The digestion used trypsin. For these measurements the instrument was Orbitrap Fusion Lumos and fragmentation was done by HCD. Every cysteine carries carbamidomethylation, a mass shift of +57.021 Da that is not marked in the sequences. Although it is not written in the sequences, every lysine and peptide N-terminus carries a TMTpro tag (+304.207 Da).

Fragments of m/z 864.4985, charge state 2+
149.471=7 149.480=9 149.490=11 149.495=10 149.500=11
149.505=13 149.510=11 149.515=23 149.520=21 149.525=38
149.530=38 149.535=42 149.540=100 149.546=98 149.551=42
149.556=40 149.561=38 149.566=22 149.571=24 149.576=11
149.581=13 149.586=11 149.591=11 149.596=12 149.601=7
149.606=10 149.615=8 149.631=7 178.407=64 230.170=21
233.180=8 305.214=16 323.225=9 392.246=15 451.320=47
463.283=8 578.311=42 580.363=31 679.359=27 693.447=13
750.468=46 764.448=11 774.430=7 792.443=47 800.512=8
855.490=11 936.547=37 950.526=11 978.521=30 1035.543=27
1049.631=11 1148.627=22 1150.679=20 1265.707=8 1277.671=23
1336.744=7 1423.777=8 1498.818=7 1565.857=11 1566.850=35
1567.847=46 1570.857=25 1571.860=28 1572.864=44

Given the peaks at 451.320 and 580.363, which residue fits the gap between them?
gap=129.043; residue=glutamine (Q) with deamidation; residue mass=129.043

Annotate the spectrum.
{"y1 +K": 451.32, "y2 +Q[+0.9840]": 580.36, "y3 +I": 693.45, "y4 +G": 750.47, "y5 +W": 936.55, "y6 +L": 1049.63, "y7 +T": 1150.68, "y8 +D": 1265.71, "y9 +A": 1336.74, "b1 +S": 392.25, "b2 +A": 463.28, "b3 +D": 578.31, "b4 +T": 679.36, "b5 +L": 792.44, "b6 +W": 978.52, "b7 +G": 1035.54, "b8 +I": 1148.63, "b9 +Q[+0.9840]": 1277.67, "b5-H2O": 774.43, "a5": 764.45, "a6": 950.53, "precursor-H2O(2+)": 855.49, "whole tag": 305.21}

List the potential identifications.
SADTLWGIQ[+0.9840]K
Probability: 99%

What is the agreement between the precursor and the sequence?
Theoretical m/z = 864.4948, thus error = +4.3 ppm.